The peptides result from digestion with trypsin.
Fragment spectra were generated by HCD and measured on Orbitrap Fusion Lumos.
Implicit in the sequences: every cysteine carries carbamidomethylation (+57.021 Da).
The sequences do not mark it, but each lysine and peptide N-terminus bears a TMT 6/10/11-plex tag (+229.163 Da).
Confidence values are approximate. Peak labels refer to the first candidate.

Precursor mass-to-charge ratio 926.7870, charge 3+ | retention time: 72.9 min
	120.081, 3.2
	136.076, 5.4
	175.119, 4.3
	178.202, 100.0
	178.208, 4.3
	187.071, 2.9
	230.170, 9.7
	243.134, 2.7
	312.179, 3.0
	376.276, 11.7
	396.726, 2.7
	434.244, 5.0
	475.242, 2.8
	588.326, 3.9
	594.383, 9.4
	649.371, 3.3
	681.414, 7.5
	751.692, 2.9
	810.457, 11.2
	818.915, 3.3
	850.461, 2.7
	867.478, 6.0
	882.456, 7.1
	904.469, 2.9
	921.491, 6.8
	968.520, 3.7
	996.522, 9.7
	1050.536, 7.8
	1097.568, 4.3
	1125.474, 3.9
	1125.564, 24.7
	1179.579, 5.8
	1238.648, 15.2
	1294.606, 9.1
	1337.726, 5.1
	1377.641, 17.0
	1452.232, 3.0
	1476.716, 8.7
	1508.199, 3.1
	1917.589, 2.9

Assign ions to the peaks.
[(175.119, "y1"), (312.179, "y2"), (475.242, "y3"), (588.326, "y4"), (850.461, "y6"), (921.491, "y7"), (1050.536, "y8"), (1179.579, "y9"), (1294.606, "y10"), (594.383, "b4"), (681.414, "b5"), (810.457, "b6"), (867.478, "b7"), (996.522, "b8"), (1125.564, "b9"), (1238.648, "b10"), (1337.726, "b11"), (904.469, "y7-NH3"), (1377.641, "y11-CH4SO"), (1476.716, "y12-CH4SO"), (968.520, "a8"), (1097.568, "a9"), (187.071, "internal-EG"), (243.134, "internal-EL"), (136.076, "imm(Y)"), (230.170, "intact tag")]

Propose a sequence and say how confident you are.
GPPLSEGEELVM(ox)DEEAYVLYHR
Confidence: very high, 99%
Close rivals: -

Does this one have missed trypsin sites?
No site was missed.

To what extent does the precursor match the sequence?
The m/z calculates to 926.7880, so the error is -1.1 ppm.

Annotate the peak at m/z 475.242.
m/z 475.242 is y3: the last 3 residues (YHR), charge 1+.

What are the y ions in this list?
y1, y2, y3, y4, y6, y7, y8, y9 and y10.